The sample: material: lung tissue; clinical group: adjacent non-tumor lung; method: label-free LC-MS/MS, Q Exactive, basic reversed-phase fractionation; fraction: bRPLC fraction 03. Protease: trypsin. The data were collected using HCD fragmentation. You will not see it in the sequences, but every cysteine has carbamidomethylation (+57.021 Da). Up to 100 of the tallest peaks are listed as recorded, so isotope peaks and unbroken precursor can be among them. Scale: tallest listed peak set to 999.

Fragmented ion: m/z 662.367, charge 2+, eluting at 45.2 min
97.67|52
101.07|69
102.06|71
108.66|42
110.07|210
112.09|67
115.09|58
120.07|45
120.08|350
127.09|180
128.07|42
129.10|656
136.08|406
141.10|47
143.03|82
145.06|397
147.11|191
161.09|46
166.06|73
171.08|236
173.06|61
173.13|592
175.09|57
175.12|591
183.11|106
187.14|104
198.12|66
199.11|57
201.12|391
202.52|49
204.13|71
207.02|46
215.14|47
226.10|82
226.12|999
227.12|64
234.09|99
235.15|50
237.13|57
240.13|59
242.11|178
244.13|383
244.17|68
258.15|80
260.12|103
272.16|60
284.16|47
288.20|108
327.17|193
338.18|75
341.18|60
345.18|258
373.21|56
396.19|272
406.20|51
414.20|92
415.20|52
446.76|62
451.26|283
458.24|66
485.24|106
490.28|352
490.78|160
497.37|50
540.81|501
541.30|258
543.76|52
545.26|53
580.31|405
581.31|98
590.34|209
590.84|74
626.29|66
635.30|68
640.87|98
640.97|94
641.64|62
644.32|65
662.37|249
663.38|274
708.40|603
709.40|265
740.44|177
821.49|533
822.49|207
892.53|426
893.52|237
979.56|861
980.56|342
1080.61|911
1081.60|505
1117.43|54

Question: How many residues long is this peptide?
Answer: The peptide is 11 residues long.

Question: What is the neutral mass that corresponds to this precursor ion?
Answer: From (m/z − 1.00728) × 2 we get 1322.719 Da.

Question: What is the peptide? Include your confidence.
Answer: (carb)-TVTSALKELYR
Confidence in the match: 0.99

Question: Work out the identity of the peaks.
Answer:
y1: 175.12
y2: 338.18
y3: 451.26
y4: 580.31
y5: 708.40
y6: 821.49
y7: 892.53
y7(2+): 446.76
y8: 979.56
y8(2+): 490.28
y9: 1080.61
y9(2+): 540.81
y10(2+): 590.34
b1: 145.06
b2: 244.13
b3: 345.18
b2-18: 226.12
b3-18: 327.17
b4-18: 414.20
b5-18: 485.24
prec(2+): 662.37
int(VT-28): 173.13
int(VT-18): 183.11
int(VT): 201.12
int(KE-18): 240.13
int(TSA-18): 242.11
int(KE): 258.15
int(TSA): 260.12
int(SAL): 272.16
int(TSAL): 373.21
immonium E: 102.06
immonium R-17: 112.09
immonium Y: 136.08
b2-18 M+1: 227.12
y8(2+) M+1: 490.78
y9(2+) M+1: 541.30
y4 M+1: 581.31
y10(2+) M+1: 590.84
y5 M+1: 709.40
y6 M+1: 822.49
y7 M+1: 893.52
y8 M+1: 980.56
y9 M+1: 1081.60

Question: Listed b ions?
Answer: b1, b2 and b3.

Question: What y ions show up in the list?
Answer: y1, y2, y3, y4, y5, y6, y7, y8, y9 and y10.